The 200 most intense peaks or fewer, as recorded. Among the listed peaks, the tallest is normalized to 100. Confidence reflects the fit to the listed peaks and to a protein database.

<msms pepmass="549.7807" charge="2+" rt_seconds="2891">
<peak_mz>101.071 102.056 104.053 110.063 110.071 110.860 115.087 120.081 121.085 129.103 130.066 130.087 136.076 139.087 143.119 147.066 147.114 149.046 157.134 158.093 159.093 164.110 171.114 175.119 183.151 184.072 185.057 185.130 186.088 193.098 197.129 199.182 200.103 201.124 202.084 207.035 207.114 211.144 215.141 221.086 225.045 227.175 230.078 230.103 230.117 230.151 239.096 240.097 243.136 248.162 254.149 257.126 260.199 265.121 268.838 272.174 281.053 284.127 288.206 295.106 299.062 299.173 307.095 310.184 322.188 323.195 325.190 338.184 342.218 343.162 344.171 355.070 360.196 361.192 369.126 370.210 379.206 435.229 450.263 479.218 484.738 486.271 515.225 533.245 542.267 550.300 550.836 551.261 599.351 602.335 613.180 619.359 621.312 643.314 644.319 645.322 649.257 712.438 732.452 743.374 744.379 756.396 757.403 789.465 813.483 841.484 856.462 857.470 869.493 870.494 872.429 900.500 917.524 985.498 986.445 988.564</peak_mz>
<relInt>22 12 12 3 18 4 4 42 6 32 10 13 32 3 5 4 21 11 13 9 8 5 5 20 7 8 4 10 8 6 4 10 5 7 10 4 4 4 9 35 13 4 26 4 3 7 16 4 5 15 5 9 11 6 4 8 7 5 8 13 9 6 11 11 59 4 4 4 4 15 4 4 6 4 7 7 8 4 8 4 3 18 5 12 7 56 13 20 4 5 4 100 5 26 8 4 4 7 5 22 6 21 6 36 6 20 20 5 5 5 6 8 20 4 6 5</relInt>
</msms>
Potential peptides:
1) NDLITYMTK - 0.99
Mods: none | Elemental formula: C48H79N11O16S | Monoisotopic mass: 1097.5427 Da | Intensity explained: 21% | Bond coverage: 7 of 8 | Protein match: Cytochrome c isoform 2 (CYC7, P00045) | Order not fixed by the main ion series: N1-D2
Interpreted peaks: 129.103 [y1-18], 136.076 [immonium Y], 230.078 [b2], 643.314 [y5], 756.396 [y6], 147.114 [y1], 248.162 [y2], 343.162 [b3], 130.087 [y1-17], 104.053 [immonium M], 202.084 [a2], 644.319 [y5 13C], 379.206 [y3], 542.267 [y4], 230.151 [y2-18], 757.403 [y6 13C], 870.494 [y7 13C], 869.493 [y7], 361.192 [y3-18], 645.322 [y5 13C2]

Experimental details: organism=Saccharomyces cerevisiae. Sample conditions: material: mitochondria; genotype: wild type; method: Orbitrap Exploris 480, DDA positive mode. Protease for the digest: trypsin. Peptide fragmentation: HCD.